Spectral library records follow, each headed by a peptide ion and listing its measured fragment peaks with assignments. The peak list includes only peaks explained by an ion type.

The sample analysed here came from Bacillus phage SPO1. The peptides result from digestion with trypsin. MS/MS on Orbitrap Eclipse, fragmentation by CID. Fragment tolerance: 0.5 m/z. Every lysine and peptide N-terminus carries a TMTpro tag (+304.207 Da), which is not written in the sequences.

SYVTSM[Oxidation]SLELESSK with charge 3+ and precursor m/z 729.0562
[451.20, 0.707] y1
[452.15, 0.095] y1 13C
[529.66, 0.052] b7-H2O²⁺
[538.26, 0.404] y2
[595.38, 0.089] b8²⁺
[625.11, 0.323] y3
[654.28, 0.120] b3
[659.71, 0.406] b9²⁺
[672.06, 0.083] y9²⁺
[716.60, 0.727] b10²⁺
[754.08, 0.153] y4
[755.07, 0.077] y4 13C
[780.89, 1.000] b11²⁺
[815.34, 0.145] b12-H2O²⁺
[824.31, 0.635] b12²⁺
[849.33, 0.052] y5-H2O
[850.29, 0.053] y5-NH3
[858.83, 0.775] b13-H2O²⁺
[867.70, 0.325] b13²⁺ or y5
ID confidence: 0.99